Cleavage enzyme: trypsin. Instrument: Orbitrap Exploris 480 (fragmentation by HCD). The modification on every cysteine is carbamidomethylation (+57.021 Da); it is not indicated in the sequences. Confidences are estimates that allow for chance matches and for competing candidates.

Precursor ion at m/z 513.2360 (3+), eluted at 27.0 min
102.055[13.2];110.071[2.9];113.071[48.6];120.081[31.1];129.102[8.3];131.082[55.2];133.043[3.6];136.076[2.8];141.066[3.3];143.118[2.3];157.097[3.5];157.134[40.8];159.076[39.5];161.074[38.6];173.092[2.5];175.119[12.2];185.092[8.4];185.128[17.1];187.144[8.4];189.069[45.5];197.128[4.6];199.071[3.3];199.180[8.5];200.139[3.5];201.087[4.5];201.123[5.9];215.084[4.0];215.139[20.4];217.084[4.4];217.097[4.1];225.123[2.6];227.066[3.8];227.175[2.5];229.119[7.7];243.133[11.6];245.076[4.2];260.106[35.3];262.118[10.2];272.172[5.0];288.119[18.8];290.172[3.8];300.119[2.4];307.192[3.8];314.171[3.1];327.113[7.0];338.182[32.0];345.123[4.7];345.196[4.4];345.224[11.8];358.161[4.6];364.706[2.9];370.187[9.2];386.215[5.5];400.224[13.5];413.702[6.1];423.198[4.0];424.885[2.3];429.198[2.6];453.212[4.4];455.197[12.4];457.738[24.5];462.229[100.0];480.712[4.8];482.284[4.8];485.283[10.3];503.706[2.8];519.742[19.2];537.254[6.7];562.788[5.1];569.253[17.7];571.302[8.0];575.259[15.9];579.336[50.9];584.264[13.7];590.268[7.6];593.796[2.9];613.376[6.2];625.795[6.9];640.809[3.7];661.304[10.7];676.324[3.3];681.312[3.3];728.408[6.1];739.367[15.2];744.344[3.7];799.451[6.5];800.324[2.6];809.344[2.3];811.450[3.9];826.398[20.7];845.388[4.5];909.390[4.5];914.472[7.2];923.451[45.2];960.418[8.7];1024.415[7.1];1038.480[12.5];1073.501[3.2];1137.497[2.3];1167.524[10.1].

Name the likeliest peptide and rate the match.
SAELLDTM[Oxidation]AHDYR (confidence 99%)

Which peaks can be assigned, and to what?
{"175.119": "y1 +R", "338.182": "y2 +Y", "453.212": "y3 +D", "590.268": "y4 +H", "661.304": "y5 +A", "909.390": "y7 +TM[Oxidation]", "455.197": "y7++", "1024.415": "y8 +D", "1137.497": "y9 +L", "569.253": "y9++", "625.795": "y10++ +L", "159.076": "b2 +SA", "288.119": "b3 +E", "744.344": "y6-CH4SO", "845.388": "y7-CH4SO", "423.198": "y7-CH4SO++", "960.418": "y8-CH4SO", "503.706": "y8-H2O++", "1073.501": "y9-CH4SO", "537.254": "y9-CH4SO++", "593.796": "y10-CH4SO++", "681.312": "y11-H2O++", "141.066": "b2-H2O", "131.082": "a2", "314.171": "AEL internal", "102.055": "Imm-E", "110.071": "Imm-H", "136.076": "Imm-Y"}

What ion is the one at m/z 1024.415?
The ion y8 gives the peak at m/z 1024.415; it corresponds to the last 8 residues (DTMAHDYR), charge 1+.